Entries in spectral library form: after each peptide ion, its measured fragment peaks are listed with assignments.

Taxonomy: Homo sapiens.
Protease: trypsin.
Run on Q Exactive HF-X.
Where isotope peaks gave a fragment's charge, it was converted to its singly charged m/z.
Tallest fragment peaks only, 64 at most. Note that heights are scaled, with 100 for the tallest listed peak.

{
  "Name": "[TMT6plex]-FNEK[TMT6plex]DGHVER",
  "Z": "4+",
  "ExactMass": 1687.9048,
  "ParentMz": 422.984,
  "productMz": [102.055, 110.071, 112.087, 116.070, 120.081, 157.125, 158.092, 167.093, 175.119, 178.061, 195.088, 201.123, 209.140, 213.445, 229.118, 230.170, 237.135, 248.180, 269.125, 287.135, 304.161, 343.254, 349.243, 376.275, 377.238, 403.230, 442.322, 473.293, 476.237, 491.282, 502.283, 513.335, 529.297, 540.289, 562.273, 570.381, 592.331, 597.310, 620.323, 637.351, 687.415, 689.416, 690.424, 712.338, 863.580, 936.485, 938.492, 949.587, 960.555, 977.582, 992.506, 994.608, 1020.624, 1092.609, 1109.708, 1112.715, 1149.631, 1240.686, 1258.695, 1312.680, 1670.900, 1688.912, 1688.998, 1689.073],
  "RelativeIntensity": [11, 72, 6, 5, 11, 4, 11, 10, 58, 6, 17, 4, 4, 5, 5, 61, 4, 12, 5, 6, 25, 6, 5, 9, 15, 66, 8, 4, 5, 23, 7, 4, 4, 34, 4, 6, 4, 29, 7, 4, 4, 7, 17, 8, 4, 5, 4, 6, 4, 8, 5, 5, 7, 64, 4, 8, 40, 9, 11, 4, 5, 7, 6, 100],
  "ion": ["E immonium", "H immonium", "R-17 immonium", "", "F immonium", "", "y1-17", "internal GH-28", "y1", "", "internal GH", "internal VE-28", "internal HV-28", "", "internal VE", "tag ion", "internal HV", "", "", "y2-17", "y2", "", "a1", "", "b1", "y3", "", "internal K[TMT6plex]D", "", "b2", "", "", "", "y4", "", "", "a3", "y5", "b3", "", "", "", "", "y6", "", "", "", "a4", "b4-17", "b4", "", "", "", "b5", "", "", "b6", "", "", "y9", "", "precursor", "", ""]
}
Assignment confidence: near certain